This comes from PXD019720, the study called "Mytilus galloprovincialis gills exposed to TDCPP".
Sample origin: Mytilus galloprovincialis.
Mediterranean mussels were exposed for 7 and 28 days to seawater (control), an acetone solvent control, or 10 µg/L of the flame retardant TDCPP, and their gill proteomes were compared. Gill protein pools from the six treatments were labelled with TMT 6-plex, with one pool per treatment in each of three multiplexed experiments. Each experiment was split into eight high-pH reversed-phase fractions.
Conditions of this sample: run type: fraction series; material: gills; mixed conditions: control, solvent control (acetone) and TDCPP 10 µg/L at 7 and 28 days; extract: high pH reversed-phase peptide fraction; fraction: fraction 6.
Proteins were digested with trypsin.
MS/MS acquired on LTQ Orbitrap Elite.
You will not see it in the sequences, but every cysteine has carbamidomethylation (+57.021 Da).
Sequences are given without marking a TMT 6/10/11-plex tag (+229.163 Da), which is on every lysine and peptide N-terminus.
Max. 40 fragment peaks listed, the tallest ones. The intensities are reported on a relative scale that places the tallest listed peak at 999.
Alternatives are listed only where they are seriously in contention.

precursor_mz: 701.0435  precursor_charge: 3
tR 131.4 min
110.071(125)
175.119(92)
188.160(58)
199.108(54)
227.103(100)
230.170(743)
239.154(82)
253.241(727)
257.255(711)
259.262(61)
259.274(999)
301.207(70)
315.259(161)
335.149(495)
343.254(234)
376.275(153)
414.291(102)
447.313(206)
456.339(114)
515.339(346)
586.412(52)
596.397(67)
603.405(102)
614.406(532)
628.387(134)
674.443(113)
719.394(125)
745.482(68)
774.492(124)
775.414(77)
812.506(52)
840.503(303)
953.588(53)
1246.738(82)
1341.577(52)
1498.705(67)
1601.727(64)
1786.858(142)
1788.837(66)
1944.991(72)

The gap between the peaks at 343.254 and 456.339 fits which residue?
It works out to 113.085, which fits leucine or isoleucine (L/I) (residue mass 113.084).

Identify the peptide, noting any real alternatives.
* LLFAAAGKEYEDCR (99%)

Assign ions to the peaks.
230.170 (whole tag), 335.149 (y2), 343.254 (b1), 315.259 (a1), 456.339 (b2), 674.443 (b4), 603.405 (b3), 175.119 (y1), 745.482 (b5), 1498.705 (y11)

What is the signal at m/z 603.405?
Ion: b3. m/z: 603.405. Corresponds to the first 3 residues (LLF), charge 1+.

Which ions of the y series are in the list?
y1, y2 and y11.

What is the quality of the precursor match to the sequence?
Calculated m/z: 701.0433; error: +0.3 ppm.